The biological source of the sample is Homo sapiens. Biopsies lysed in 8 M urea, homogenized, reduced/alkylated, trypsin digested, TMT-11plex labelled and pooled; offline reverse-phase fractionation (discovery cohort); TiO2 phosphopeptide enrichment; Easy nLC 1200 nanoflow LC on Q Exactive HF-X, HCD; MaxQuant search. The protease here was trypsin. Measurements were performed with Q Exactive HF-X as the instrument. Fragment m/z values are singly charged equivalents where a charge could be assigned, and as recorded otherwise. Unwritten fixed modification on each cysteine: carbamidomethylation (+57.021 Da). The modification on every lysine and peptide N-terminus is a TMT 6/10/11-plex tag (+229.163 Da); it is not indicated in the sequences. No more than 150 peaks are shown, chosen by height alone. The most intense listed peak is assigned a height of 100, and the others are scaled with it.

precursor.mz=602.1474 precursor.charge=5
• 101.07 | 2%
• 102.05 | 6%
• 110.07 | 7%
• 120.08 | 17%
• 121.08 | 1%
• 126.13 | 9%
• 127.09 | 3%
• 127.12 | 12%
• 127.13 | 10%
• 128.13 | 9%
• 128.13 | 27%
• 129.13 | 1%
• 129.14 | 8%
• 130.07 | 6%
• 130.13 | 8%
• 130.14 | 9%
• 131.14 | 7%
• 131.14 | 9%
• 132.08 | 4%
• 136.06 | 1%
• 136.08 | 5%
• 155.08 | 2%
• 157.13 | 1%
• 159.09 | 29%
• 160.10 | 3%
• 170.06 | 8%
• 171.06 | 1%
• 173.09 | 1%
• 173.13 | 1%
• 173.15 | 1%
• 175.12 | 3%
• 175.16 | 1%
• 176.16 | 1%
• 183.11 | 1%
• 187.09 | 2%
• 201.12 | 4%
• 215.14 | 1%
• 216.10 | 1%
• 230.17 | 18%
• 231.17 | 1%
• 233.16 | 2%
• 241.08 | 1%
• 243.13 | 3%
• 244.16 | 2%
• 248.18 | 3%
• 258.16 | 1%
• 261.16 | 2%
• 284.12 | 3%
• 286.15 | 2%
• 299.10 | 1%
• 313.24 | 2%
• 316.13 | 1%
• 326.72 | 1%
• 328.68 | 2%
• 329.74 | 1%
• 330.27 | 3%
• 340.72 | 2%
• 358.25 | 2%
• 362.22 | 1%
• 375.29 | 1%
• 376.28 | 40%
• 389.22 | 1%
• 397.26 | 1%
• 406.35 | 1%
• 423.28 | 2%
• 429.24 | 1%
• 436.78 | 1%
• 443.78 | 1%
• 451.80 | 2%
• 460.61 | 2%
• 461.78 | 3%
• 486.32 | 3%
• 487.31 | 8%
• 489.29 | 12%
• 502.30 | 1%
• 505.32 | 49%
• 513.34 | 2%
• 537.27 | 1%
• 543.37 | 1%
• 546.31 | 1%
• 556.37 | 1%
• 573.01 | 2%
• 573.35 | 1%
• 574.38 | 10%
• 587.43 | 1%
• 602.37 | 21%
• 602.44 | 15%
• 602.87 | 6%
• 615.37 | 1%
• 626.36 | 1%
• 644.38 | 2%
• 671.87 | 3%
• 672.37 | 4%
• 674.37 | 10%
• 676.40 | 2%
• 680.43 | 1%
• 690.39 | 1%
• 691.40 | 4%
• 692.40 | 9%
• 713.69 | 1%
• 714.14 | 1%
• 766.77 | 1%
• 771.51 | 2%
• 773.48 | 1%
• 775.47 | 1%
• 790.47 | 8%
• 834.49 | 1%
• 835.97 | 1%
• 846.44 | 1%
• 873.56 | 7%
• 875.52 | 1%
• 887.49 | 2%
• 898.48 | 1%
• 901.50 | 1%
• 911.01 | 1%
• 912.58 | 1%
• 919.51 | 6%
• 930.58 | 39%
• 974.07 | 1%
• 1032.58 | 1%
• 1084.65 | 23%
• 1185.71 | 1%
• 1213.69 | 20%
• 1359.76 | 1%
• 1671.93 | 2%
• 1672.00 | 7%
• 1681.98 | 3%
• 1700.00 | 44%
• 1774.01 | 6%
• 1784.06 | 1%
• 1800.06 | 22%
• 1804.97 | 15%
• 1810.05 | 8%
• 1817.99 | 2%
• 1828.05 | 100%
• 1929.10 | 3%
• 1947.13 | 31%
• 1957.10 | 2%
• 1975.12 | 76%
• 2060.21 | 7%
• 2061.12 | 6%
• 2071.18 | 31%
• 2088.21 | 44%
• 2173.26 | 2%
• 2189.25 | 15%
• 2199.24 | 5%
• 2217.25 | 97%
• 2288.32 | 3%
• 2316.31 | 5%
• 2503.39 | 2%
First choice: KAGGTGPGEEKQFLEVWEK - 0.99
Modified residues: only the fixed ones; Mass error: +0.3 ppm; Matched intensity: 81%; Backbone bonds with an ion: 16 of 18; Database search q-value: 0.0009; From protein: Acylamino-acid-releasing enzyme (APEH, P13798); Species: Homo sapiens; Precursor neutral mass: 3005.701 Da; Order not shown by the fragments: G4-T5, P7-G8
Interpreted peaks: y1 = 376.28, y2 = 505.32, y3 = 691.40, y4 = 790.47, y5 = 919.51, b1 = 587.43, b2(2+) = 329.74, b3(2+) = 358.25, b5 = 873.56, b6 = 930.58, b8 = 1084.65, b9 = 1213.69, b10(2+) = 671.87, b11 = 1700.00, b12 = 1828.05, b13 = 1975.12, b14 = 2088.21, b15 = 2217.25, b16 = 2316.31, y2-H2O = 487.31, y2-H2O(2+) = 244.16, y3-NH3 = 674.37, y5-H2O = 901.50, b11-H2O = 1681.98, b12-H2O = 1810.05, b13-H2O = 1957.10, b14-NH3 = 2071.18, b15-H2O = 2199.24, a11 = 1672.00, a12 = 1800.06, a13 = 1947.13, a14 = 2060.21, a15 = 2189.25, a16 = 2288.32, int. GP-CO = 127.09, int. GP = 155.08, int. LE-CO = 215.14, int. FL-CO = 233.16, int. LE = 243.13, int. VW-CO = 258.16, int. FL = 261.16, int. PGE = 284.12, int. VW = 286.15, int. WE = 316.13, int. KQ = 486.32, int. EKQ = 615.37, int. PGEEKQ = 898.48, immonium Q = 101.07, immonium E = 102.05, immonium F = 120.08, immonium W = 159.09, whole tag = 230.17, reporter = 126.13, reporter = 127.12, reporter = 127.13, reporter = 128.13, reporter = 128.13, reporter = 129.13, reporter = 129.14, reporter = 130.13, reporter = 130.14, reporter = 131.14, reporter = 131.14, immonium F M+1 = 121.08, immonium W M+1 = 160.10, whole tag M+1 = 231.17, b10(2+) M+1 = 672.37